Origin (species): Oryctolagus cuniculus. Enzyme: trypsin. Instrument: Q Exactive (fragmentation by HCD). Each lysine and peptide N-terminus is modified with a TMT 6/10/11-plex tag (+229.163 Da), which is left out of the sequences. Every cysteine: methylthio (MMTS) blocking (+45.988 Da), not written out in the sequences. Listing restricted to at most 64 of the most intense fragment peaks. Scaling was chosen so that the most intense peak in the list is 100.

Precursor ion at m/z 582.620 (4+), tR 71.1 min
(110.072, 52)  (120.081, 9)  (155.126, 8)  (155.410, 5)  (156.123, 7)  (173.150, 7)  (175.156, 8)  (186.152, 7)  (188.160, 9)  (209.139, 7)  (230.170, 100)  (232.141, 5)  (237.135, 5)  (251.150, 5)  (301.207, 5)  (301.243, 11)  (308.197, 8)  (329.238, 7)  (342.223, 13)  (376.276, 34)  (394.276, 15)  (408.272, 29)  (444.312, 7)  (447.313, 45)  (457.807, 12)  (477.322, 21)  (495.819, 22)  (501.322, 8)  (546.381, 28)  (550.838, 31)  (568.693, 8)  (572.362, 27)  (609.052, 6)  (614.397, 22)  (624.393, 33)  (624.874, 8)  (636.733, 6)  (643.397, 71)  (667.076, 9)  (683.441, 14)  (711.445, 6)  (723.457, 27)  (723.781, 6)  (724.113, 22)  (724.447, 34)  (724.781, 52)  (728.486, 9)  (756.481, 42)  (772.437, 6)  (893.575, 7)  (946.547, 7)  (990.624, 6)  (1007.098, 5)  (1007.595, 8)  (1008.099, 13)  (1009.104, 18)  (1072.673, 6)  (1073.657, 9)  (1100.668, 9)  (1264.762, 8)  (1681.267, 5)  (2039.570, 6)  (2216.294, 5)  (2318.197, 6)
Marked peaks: y1 at 376.276, y2 at 477.322, y3 at 624.393, y4 at 723.457, y6++ at 614.397, y11+++ at 667.076, b1 at 329.238, b3++ at 408.272, b4++ at 457.807, b6 at 1100.668, b6++ at 550.838, b9+++ at 568.693, a1 at 301.243, a6 at 1072.673, imm F at 120.081, whole tag at 230.170
Possible sequences:
#1 VKEVADFKVFTK, 0.99
Mods: only the fixed ones | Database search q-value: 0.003 | Protein match: Filamin C (FLNC, A0A5F9DNN5) | Order not shown by the fragments: K2-E3, A5-D6, F7-K8